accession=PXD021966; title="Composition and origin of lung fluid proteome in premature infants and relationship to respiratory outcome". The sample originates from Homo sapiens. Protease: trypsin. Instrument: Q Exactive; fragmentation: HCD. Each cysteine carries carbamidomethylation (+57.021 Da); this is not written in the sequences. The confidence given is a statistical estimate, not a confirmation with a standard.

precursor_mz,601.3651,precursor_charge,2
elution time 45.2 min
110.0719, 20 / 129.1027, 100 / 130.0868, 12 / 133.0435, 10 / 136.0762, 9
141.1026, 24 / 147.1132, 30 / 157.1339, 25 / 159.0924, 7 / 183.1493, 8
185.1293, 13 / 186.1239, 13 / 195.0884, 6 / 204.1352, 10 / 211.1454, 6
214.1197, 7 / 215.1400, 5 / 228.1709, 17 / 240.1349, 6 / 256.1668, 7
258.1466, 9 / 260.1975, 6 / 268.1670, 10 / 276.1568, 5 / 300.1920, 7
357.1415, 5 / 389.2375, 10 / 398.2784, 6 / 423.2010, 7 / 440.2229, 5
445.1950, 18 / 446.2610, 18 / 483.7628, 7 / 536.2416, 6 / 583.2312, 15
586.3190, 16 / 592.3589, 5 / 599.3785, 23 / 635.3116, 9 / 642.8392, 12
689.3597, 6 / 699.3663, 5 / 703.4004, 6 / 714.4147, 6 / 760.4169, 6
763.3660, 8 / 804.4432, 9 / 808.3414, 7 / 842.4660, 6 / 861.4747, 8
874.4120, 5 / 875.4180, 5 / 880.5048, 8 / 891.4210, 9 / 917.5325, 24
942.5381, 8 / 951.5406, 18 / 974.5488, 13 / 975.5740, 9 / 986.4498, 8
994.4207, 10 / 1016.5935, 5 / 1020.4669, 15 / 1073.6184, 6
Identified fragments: none made
Ranked matches: unidentified
Observed mass: 1200.716 Da